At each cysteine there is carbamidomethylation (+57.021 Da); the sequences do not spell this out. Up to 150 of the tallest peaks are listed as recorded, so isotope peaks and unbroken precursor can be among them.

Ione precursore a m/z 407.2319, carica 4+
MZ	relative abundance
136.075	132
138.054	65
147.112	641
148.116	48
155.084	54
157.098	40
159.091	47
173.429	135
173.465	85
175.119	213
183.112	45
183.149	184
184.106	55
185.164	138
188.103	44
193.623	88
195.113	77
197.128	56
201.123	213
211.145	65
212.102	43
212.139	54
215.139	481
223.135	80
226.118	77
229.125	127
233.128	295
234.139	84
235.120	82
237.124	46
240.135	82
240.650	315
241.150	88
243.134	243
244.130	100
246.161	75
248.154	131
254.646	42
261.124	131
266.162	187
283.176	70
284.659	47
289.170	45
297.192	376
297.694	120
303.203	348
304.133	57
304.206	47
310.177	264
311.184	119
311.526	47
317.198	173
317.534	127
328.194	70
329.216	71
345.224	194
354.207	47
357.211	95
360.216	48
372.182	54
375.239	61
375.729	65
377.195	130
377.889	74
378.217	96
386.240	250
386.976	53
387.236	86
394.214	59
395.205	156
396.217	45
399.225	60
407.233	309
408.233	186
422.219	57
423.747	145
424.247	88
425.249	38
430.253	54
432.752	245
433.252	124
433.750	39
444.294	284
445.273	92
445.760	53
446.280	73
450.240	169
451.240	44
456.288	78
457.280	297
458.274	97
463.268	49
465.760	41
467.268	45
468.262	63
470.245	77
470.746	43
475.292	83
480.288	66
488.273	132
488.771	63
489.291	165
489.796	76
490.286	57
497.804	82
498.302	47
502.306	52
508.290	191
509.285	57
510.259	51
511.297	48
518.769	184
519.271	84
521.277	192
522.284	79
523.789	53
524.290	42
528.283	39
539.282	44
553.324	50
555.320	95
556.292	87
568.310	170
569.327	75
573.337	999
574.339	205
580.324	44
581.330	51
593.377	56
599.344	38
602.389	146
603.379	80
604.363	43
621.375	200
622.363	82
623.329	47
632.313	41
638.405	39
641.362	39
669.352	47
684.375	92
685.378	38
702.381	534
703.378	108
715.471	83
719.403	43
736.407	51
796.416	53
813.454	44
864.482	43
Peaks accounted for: 147.112 [y1]; 148.116 [y1 isotope]; 248.154 [b2-H2O]; 254.646 [b4^2+]; 266.162 [b2]; 303.203 [y3]; 304.133 [int(M(+15.99)GV)]; 304.206 [y3 isotope]; 375.239 [b6^2+]; 377.195 [b3-H2O]; 386.240 [y4-CH4SO]; 395.205 [b3]; 407.233 [precursor^4+]; 423.747 [b7-H2O^2+]; 424.247 [b7-H2O^2+ isotope]; 432.752 [b7^2+]; 433.252 [b7^2+ isotope]; 433.750 [b7^2+ 2nd isotope]; 450.240 [y4]; 451.240 [y4 isotope]; 457.280 [y5-CH4SO]; 480.288 [b8-H2O^2+]; 489.291 [b8^2+]; 489.796 [b8^2+ isotope]; 508.290 [b4]; 521.277 [y5]; 522.284 [y5 isotope]; 553.324 [b9^2+]; 580.324 [b10-NH3^2+]; 593.377 [a5]; 621.375 [b5]; 632.313 [y6-NH3]; 813.454 [precursor^2+]
Assignment: HKELIKDLQAM(+15.99)GVK
ID confidence: confident, 99%
Mods: oxidation on M11
Molecular formula: C71H124N20O21S
Calculated monoisotopic mass: 1624.8971 Da
Precursor mass error: +0.9 ppm
Order not shown by the fragments: H1-K2, G12-V13

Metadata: organism=Fusobacterium nucleatum subsp. nucleatum ATCC 23726. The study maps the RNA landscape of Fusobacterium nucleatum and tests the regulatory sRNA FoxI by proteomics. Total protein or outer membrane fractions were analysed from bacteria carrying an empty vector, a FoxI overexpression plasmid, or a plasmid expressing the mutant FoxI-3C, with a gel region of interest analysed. The sample: strain: ATCC 23726. The digesting enzyme was trypsin. These are HCD spectra acquired on Orbitrap Fusion.